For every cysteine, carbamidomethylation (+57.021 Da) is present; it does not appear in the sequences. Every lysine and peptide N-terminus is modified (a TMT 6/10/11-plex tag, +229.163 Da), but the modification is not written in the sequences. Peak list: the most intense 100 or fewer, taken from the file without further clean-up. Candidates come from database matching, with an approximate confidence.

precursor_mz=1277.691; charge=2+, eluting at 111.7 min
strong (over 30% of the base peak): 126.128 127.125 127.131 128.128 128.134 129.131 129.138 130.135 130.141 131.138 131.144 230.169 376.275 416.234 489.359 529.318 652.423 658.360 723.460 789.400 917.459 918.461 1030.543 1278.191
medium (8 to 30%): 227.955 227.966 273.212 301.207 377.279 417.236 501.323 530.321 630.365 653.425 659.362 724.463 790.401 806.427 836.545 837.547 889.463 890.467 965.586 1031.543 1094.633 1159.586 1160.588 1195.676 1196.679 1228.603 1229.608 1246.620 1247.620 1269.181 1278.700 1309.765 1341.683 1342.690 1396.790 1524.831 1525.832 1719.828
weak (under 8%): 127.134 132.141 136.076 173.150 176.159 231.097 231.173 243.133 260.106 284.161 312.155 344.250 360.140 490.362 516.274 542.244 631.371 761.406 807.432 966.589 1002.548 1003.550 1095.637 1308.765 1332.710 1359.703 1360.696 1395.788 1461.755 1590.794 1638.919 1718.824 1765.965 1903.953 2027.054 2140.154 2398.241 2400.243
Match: ADLEMQIESLTEELAYLK
Conf.: 99%
Competing matches: none close
Modified residues: only the fixed ones
Chemical formula: C108[13C]8H190N22[15N]2O37S
Calculated monoisotopic mass: 2553.3654 Da
Intensity explained: 91%
Bond coverage: 17 of 17
From protein: Keratin, type I cytoskeletal 10 (KRT10, P13645)
Protein positions: 267-284
Taxon: Homo sapiens
Measured neutral mass: 2553.367 Da
Explained peaks: {"126.128": "tag reporter", "127.125": "tag reporter", "127.131": "tag reporter", "127.134": "tag reporter", "128.128": "tag reporter", "128.134": "tag reporter", "129.131": "tag reporter", "129.138": "tag reporter", "130.135": "tag reporter", "130.141": "tag reporter", "131.138": "tag reporter", "131.144": "tag reporter", "132.141": "tag reporter M+1", "136.076": "immonium Y", "230.169": "intact tag", "231.097": "int. TE", "231.173": "intact tag M+1", "243.133": "int. LE", "260.106": "int. MQ", "273.212": "a1", "301.207": "b1", "360.140": "int. TEE", "376.275": "y1", "377.279": "y1 M+1", "416.234": "b2", "417.236": "b2 M+1", "489.359": "y2", "490.362": "y2 M+1", "501.323": "a3", "529.318": "b3", "530.321": "b3 M+1", "630.365": "a4", "631.371": "a4 M+1", "652.423": "y3", "653.425": "y3 M+1", "658.360": "b4", "659.362": "b4 M+1", "723.460": "y4", "724.463": "y4 M+1", "761.406": "a5", "789.400": "b5", "790.401": "b5 M+1", "836.545": "y5", "837.547": "y5 M+1", "889.463": "a6", "890.467": "a6 M+1", "917.459": "b6", "918.461": "b6 M+1", "965.586": "y6", "966.589": "y6 M+1", "1002.548": "a7", "1003.550": "a7 M+1", "1030.543": "b7", "1031.543": "b7 M+1", "1094.633": "y7", "1095.637": "y7 M+1", "1159.586": "b8", "1160.588": "b8 M+1", "1195.676": "y8", "1196.679": "y8 M+1", "1228.603": "b9-H2O", "1229.608": "b9-H2O M+1", "1246.620": "b9", "1247.620": "b9 M+1", "1269.181": "precursor-NH3^2", "1308.765": "y9", "1309.765": "y9 M+1", "1341.683": "b10-H2O", "1342.690": "b10-H2O M+1", "1359.703": "b10", "1360.696": "b10 M+1", "1395.788": "y10", "1524.831": "y11", "1525.832": "y11 M+1", "1718.824": "b13", "1719.828": "b13 M+1", "1765.965": "y13"}

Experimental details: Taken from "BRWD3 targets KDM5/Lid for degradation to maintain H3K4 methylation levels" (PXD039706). The sample was sourced from Drosophila melanogaster. Sample conditions: material: embryos; time: 18-24 h after egg laying; extract: anti-HA immunoprecipitation; mixed conditions: BRWD3-HA IP and Oregon-R control IP, 3 replicates each. The protein sample was treated with trypsin for digestion. The instrument was Orbitrap Fusion, and the fragmentation method was HCD.